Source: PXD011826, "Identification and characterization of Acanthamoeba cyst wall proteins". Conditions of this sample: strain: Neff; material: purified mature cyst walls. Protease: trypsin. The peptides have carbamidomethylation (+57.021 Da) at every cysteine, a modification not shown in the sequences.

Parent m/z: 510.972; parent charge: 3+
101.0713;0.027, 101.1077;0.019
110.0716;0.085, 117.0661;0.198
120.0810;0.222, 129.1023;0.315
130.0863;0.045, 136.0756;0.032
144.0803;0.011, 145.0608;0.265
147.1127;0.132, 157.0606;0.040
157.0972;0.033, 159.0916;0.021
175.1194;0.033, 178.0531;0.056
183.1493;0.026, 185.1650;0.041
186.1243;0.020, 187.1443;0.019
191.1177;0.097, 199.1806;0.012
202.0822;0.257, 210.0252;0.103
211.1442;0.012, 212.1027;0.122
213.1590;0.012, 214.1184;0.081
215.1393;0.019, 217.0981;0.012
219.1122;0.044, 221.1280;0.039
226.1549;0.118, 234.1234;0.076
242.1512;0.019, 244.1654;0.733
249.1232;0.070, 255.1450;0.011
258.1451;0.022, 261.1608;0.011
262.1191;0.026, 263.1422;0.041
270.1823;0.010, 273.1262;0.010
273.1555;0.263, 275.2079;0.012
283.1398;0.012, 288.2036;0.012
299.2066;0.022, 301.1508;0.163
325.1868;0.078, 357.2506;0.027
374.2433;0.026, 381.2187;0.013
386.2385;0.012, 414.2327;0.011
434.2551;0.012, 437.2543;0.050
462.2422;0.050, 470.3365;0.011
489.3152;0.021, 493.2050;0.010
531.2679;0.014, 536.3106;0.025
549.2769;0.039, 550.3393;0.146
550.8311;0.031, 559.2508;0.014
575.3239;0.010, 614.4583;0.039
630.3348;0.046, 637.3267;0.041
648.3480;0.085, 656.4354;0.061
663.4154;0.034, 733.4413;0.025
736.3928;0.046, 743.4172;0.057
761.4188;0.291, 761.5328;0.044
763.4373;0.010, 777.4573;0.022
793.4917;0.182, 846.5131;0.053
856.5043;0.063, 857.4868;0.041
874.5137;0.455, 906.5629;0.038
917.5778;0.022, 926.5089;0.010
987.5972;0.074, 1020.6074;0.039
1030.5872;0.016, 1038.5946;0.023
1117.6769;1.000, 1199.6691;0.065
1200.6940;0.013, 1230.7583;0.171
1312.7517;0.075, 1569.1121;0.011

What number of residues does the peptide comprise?
The peptide has 15 residues.

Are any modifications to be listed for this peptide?
No, none to report.

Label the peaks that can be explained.
y10: 1117.6769
y2: 244.1654
y1-H2O: 129.1023
b2: 145.0608
a4: 273.1555
b3: 202.0822
a2: 117.0661
y7: 793.4917
y11: 1230.7583
b4: 301.1508
y10-H2O 2+: 550.3393
y1: 147.1127
internal-PN: 212.1027
y2-H2O: 226.1549
imm. H: 110.0716
internal-PNIHSV: 648.3480
internal-GGV: 214.1184
internal-IPN: 325.1868
y6: 656.4354
internal-IHSV: 437.2543
internal-PNIH: 462.2422
y1-NH3: 130.0863
internal-VI-CO: 185.1650
internal-PNIHS: 549.2769
internal-GV: 157.0972
y10-NH3 2+: 550.8311
y3: 357.2506
internal-IP-CO: 183.1493
imm. K: 101.1077
internal-VI: 213.1590
a5: 386.2385
internal-IP: 211.1442
b4-H2O: 283.1398
y4: 470.3365
b5: 414.2327
internal-GVI: 270.1823

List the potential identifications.
SGGVIPNIHSVLIPK [confident, 99%]

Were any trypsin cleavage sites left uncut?
No site was missed.

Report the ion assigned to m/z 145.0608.
The peak at m/z 145.0608 is assigned to b2, which represents the first 2 residues (SG), charge 1+.

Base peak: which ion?
mz=1117.6769; ion=y10; description=the last 10 residues (PNIHSVLIPK), charge 1+